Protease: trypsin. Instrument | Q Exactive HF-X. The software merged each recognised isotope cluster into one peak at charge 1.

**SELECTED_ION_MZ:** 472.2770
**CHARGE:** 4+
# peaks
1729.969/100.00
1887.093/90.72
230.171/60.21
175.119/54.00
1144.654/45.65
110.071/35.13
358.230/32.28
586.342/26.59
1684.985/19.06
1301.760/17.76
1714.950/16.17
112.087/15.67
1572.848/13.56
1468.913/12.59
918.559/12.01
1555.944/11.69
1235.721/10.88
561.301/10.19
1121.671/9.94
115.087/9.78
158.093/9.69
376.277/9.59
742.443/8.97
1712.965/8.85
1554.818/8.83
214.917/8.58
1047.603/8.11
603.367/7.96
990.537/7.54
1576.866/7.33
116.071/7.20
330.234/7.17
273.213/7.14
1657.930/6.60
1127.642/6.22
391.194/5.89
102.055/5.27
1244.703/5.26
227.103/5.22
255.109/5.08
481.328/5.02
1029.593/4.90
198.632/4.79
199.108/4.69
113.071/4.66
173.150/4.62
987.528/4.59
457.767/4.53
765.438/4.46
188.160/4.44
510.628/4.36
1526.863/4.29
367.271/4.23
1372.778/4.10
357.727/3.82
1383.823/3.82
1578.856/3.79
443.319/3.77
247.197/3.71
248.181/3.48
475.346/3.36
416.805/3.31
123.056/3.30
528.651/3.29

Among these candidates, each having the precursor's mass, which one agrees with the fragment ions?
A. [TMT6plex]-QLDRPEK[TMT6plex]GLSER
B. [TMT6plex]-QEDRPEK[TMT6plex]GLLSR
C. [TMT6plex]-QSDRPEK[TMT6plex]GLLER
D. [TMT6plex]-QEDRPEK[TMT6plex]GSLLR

Answer: A ([TMT6plex]-QLDRPEK[TMT6plex]GLSER).

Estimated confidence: near certain, 99%
Marked peaks: Imm-E = 102.055, Imm-R-NH3 = 112.087, y1-NH3 = 158.093, y1 = 175.119, intact tag = 230.171, a1 = 330.234, b1 = 358.230, y3 = 391.194, a2 = 443.319, y5 = 561.301, b3 = 586.342, b4 = 742.443, y6 = 918.559, y7-H2O = 1029.593, y7 = 1047.603, y8 = 1144.654